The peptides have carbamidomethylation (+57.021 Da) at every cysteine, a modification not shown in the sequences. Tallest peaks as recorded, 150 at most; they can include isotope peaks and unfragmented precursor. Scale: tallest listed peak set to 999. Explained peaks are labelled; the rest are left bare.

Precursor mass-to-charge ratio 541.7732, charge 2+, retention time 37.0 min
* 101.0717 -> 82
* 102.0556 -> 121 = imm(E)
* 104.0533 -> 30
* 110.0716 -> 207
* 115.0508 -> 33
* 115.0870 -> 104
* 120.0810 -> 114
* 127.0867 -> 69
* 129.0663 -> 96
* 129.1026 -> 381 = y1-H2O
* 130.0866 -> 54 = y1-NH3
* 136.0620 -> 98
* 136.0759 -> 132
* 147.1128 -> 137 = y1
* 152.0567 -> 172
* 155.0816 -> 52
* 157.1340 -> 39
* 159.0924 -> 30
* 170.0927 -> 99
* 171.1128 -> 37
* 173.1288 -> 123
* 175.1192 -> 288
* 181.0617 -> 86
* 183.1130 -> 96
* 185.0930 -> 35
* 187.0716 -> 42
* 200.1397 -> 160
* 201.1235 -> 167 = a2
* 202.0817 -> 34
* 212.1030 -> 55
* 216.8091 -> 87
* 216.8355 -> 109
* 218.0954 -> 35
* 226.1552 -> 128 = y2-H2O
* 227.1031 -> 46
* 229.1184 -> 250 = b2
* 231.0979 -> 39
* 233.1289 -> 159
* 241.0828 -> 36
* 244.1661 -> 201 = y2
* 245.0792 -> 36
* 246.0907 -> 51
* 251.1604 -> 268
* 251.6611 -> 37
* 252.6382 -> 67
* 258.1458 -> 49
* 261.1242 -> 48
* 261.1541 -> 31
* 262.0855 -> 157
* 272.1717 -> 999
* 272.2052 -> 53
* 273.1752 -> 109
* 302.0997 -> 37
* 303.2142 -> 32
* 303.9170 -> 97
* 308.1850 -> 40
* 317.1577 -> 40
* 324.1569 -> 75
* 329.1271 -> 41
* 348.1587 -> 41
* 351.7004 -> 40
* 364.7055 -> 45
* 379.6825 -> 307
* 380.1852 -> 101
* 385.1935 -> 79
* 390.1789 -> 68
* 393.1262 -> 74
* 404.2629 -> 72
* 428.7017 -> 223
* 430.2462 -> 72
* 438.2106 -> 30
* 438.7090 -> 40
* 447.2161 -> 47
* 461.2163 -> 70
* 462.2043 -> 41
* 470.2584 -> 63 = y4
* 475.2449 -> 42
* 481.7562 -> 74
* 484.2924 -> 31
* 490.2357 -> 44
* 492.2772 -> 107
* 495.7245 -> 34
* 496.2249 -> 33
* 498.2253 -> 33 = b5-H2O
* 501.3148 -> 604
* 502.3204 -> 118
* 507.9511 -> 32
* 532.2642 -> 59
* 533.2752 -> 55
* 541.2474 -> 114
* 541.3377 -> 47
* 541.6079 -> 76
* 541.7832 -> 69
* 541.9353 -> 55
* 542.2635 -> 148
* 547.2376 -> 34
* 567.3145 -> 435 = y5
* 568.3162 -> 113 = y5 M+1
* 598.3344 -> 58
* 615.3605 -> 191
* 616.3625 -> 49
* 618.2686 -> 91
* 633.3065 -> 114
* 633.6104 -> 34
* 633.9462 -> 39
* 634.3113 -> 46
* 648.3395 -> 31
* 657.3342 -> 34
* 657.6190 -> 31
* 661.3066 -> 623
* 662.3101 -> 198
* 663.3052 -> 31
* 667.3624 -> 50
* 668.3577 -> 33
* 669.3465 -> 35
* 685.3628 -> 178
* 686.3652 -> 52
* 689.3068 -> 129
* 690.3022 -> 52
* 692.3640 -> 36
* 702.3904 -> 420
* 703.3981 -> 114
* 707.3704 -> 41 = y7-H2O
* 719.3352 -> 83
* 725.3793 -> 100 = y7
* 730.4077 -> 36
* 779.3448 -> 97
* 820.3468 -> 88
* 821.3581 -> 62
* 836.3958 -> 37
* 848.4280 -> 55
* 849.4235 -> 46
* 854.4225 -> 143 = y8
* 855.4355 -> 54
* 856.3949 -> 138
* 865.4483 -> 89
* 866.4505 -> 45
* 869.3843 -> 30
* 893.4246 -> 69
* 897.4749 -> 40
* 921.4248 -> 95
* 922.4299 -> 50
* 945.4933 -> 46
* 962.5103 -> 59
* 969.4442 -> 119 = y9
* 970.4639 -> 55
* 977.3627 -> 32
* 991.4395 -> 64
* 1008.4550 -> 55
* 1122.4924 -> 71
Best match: LDEGTPPEPK [probable, 90%]
Elemental formula: C47H75N11O18 | Monoisotopic mass: 1081.5292 Da | Mass error: +2.5 ppm | Backbone bonds with an ion: 7 of 9 | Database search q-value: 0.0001 | Source protein: Talin 2 (Tln2, A0A1L1SQ51) | Location: 1841-1850 | Observed mass: 1081.532 Da | Order not fixed by the main ion series: G4-T5, P7-E8
Likely also present: GGNRFEPYSNPTKR (3+, m/z 541.61): 115.0508 b2; 175.1192 y1; 303.2142 y2; 385.1935 b4; 404.2629 y3; 501.3148 y4; 532.2642 b5; 615.3605 y5; 661.3066 b6; 702.3904 y6; 865.4483 y7; 921.4248 b8; 962.5103 y8; 1008.4550 b9; 1122.4924 b10

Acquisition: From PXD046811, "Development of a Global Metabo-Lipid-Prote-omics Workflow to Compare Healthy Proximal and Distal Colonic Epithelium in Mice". In terms of species, the sample is from Mus musculus. Recorded for this sample: genotype: wild type; health: healthy. The digestion used trypsin. Spectra were acquired by HCD fragmentation; the instrument was Q Exactive HF-X.